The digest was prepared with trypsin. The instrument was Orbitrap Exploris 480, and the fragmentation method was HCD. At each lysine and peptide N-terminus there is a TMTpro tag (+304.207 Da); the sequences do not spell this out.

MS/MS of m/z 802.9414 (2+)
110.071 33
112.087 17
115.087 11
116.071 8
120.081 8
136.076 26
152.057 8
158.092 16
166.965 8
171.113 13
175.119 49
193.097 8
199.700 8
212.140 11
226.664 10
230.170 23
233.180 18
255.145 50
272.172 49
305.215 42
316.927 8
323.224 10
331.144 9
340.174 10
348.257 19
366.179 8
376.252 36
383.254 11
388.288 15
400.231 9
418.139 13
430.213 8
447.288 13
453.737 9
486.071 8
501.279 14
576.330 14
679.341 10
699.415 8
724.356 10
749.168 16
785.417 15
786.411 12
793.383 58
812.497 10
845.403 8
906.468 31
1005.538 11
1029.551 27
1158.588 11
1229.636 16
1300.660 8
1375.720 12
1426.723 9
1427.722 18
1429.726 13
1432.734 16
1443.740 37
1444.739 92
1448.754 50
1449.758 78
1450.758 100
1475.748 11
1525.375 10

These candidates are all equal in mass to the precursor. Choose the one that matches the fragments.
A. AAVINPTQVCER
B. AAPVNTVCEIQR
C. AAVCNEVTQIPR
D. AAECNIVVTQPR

Choice D (AAECNIVVTQPR).

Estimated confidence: high
Fragment annotation:
immonium R-NH3 112.087
y1-NH3 158.092
y1 175.119
y2-NH3 255.145
y2 272.172
whole tag 305.215
CNI internal 331.144
a1 348.257
b1 376.252
y3 400.231
AECN internal 418.139
CNIV internal 430.213
b2 447.288
y4 501.279
b3 576.330
b4 679.341
y6 699.415
b5 793.383
y7 812.497
b6 906.468
b7 1005.538
y9 1029.551
y10 1158.588
y11 1229.636